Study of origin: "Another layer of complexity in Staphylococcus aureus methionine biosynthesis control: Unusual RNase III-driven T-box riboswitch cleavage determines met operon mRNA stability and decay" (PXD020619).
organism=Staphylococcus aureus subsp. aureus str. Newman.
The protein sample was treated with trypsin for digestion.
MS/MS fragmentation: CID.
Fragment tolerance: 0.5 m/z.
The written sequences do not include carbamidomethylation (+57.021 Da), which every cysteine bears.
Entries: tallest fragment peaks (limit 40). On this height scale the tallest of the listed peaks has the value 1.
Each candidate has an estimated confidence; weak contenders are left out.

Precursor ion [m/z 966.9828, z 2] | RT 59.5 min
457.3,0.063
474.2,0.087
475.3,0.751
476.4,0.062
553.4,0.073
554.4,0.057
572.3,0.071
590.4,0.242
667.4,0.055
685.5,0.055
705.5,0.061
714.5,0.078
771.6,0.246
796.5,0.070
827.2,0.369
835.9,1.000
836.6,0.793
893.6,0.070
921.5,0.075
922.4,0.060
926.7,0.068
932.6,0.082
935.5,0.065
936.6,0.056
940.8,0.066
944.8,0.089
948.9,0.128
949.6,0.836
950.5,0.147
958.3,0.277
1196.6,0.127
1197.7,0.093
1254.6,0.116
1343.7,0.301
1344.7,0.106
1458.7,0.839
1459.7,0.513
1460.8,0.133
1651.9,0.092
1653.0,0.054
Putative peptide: FDENACVIIR[Label:13C(6)15N(4)]DDK[Label:13C(6)15N(2)]GPR[Label:13C(6)15N(4)]
Posterior probability: 99%
Other possibilities: none in contention
Theoretical neutral mass: 1931.9518 Da; Explained intensity: 72%; Bond coverage: 10 of 15; Species: Staphylococcus aureus; Observed mass: 1931.951 Da; Order not fixed by the main ion series: A5-C6, V7-I8, I9-R10, K13-G14, P15-R16
Fragment annotation:
* 475.3 = y4
* 590.4 = y5
* 705.5 = y6
* 1196.6 = y10
* 714.5 = y12^2+
* 771.6 = y13^2+
* 835.9 = y14^2+
* 893.6 = y15^2+
* 949.6 = b8
* 1343.7 = b11
* 1458.7 = b12
* 1651.9 = b14
* 457.3 = y4-H2O
* 572.3 = y5-H2O
* 932.6 = b8-NH3
* 921.5 = a8
* 958.3 = p-H2O^2+
* 476.4 = y4 isotope
* 950.5 = b8 isotope
* 1197.7 = y10 isotope
* 1344.7 = b11 isotope
* 1459.7 = b12 isotope